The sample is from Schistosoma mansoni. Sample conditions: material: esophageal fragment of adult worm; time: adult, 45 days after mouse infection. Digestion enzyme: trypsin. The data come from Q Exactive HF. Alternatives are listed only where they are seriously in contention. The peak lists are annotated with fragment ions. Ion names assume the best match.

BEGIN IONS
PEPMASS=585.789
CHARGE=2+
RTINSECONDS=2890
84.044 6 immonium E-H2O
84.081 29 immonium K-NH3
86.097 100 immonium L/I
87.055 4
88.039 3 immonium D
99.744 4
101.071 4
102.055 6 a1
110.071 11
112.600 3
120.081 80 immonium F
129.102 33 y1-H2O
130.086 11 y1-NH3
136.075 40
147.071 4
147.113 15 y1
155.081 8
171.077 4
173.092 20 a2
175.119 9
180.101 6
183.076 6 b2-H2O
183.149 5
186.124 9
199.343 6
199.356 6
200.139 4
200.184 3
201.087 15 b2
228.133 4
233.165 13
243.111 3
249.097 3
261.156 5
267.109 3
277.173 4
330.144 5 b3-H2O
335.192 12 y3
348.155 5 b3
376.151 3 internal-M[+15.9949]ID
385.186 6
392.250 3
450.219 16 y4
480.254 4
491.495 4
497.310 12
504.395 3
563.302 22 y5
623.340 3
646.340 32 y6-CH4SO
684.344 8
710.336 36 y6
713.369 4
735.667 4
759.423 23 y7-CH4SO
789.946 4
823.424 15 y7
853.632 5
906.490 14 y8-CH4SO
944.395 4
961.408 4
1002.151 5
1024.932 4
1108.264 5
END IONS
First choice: EAFLM[+15.9949]IDSTK
Confidence in the match: very strong, 99%
Could also be: nothing close
Modifications: oxidation on M5; Formula: C51H83N11O18S; Matched intensity: 67%; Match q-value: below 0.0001; Protein match: Myosin regulatory light chain ef-hand protein (A0A5K4FCT1); Measured neutral mass: 1169.563 Da